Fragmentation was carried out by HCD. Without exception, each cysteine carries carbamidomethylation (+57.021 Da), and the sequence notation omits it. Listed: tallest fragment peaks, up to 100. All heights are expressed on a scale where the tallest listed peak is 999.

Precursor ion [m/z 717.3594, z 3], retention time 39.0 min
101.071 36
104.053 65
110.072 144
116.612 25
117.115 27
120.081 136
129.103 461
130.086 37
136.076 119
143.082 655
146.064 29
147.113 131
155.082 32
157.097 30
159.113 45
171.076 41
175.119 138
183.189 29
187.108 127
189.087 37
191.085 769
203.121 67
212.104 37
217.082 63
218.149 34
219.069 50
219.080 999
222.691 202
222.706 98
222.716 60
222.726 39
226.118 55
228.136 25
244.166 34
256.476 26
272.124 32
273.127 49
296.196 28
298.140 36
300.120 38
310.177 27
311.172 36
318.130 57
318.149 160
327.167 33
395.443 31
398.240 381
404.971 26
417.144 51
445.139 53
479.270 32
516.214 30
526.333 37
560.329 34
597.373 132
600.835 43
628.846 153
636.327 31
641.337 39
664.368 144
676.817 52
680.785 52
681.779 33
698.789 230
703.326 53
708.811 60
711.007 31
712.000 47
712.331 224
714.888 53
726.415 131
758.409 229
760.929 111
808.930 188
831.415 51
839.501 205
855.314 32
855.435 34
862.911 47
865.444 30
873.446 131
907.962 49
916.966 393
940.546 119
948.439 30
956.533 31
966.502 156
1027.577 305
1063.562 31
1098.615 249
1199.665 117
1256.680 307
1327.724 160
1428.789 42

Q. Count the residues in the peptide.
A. Number of residues: 22.

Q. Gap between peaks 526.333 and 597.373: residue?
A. The gap is 71.040, which matches alanine (A), residue mass 71.037.

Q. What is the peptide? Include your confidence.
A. {"SMVSETSTAGTASTLEAKPGPK": 0.99}

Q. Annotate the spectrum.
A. y1 +K at 147.113, y2 +P at 244.166, y4 +PG at 398.240, y5 +K at 526.333, y6 +A at 597.373, y7 +E at 726.415, y8 +L at 839.501, y9 +T at 940.546, y10 +S at 1027.577, y11 +A at 1098.615, y12 +T at 1199.665, y13 +G at 1256.680, y13++ at 628.846, y14 +A at 1327.724, y14++ at 664.368, y15++ +T at 714.888, y16++ +S at 758.409, y17++ +T at 808.930, y18++ +E at 873.446, y19++ +S at 916.966, y20++ +V at 966.502, b2 +SM at 219.080, b3 +V at 318.149, y1-H2O at 129.103, y1-NH3 at 130.086, y19-H2O++ at 907.962, b5-H2O at 516.214, a2 at 191.085, PG internal at 155.082, VS-CO internal at 159.113, TS-H2O internal at 171.076, VS internal at 187.108, TS internal at 189.087, SE internal at 217.082, SET-H2O internal at 300.120, SET internal at 318.130, M immonium at 104.053

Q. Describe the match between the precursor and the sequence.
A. The calculated m/z equals 717.3597; accordingly, the error equals -0.4 ppm.

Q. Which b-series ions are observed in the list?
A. b2 and b3.